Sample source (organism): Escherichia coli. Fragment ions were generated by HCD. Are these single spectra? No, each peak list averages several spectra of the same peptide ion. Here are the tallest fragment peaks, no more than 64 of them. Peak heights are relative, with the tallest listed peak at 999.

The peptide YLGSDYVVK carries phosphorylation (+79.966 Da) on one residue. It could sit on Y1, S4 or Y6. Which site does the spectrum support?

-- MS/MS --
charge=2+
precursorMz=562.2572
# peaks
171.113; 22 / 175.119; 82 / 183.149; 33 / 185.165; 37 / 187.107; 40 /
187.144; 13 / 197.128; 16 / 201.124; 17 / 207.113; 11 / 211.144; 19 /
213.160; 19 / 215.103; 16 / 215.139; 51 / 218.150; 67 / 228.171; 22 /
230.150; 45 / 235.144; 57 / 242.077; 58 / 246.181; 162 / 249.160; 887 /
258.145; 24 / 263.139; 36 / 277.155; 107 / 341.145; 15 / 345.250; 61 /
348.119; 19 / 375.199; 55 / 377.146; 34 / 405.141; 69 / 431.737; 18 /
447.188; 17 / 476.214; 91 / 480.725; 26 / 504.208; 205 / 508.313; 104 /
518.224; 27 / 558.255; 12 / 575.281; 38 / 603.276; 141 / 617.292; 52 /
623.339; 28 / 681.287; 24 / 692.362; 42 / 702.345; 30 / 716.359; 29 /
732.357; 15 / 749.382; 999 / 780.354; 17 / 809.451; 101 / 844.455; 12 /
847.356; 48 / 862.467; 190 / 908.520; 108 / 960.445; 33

The site is S4, and the peptide is written YLGS[+79.9663]DYVVK. The observation of y(4) at 508.313 and y(5) at 623.339 is consistent with S4 and inconsistent with Y6. S4 accounts for b(2) at 277.155, y(7) at 847.356 and y(8) at 960.445, which Y1 cannot do.

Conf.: 99%
Annotated peaks: 246.181 [y(2)], 345.250 [y(3)], 508.313 [y(4)], 623.339 [y(5)], 847.356 [y(7)], 960.445 [y(8)], 480.725 [y(8)^2], 277.155 [b(2)], 228.171 [y(2)-18], 692.362 [y(6)-98], 749.382 [y(7)-98], 375.199 [y(7)-98^2], 862.467 [y(8)-98], 431.737 [y(8)-98^2], 518.224 [b(5)-98], 681.287 [b(6)-98], 780.354 [b(7)-98], 249.160 [a(2)], 171.113 [int LG], 235.144 [int YV-28], 263.139 [int YV]